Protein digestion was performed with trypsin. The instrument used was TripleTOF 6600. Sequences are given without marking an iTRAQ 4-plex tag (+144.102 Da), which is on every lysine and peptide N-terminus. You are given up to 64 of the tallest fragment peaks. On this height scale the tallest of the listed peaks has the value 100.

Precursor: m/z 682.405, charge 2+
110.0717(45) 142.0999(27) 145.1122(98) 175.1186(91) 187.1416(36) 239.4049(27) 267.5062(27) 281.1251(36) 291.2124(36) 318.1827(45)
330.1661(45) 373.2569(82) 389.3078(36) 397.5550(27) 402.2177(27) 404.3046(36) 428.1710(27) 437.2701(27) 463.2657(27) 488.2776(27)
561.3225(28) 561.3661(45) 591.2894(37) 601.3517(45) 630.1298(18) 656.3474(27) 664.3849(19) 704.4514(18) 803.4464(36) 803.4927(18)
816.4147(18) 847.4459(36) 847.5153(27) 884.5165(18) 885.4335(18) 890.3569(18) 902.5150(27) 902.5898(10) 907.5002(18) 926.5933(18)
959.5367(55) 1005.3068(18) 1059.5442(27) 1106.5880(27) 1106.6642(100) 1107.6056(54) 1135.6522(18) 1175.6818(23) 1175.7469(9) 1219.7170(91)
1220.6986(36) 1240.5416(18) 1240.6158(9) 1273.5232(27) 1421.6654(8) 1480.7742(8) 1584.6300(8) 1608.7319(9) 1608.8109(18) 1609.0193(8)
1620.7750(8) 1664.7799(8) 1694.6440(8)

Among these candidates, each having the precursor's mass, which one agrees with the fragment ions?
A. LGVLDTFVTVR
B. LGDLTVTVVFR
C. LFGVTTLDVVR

(C)
The number of matched b and y ions is 2 for A, 2 for B and 9 for C.

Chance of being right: 99%
Ions assigned:
y1+ 175.1186
y3+ 373.2569
y9+ 959.5367
internal TLD 330.1661
b4+ 561.3661
y5+ 601.3517
y7+ 803.4464
y10+ 1106.5880
y7++ 402.2177
y4+ 488.2776
y8+ 902.5150
y8-H2O+ 884.5165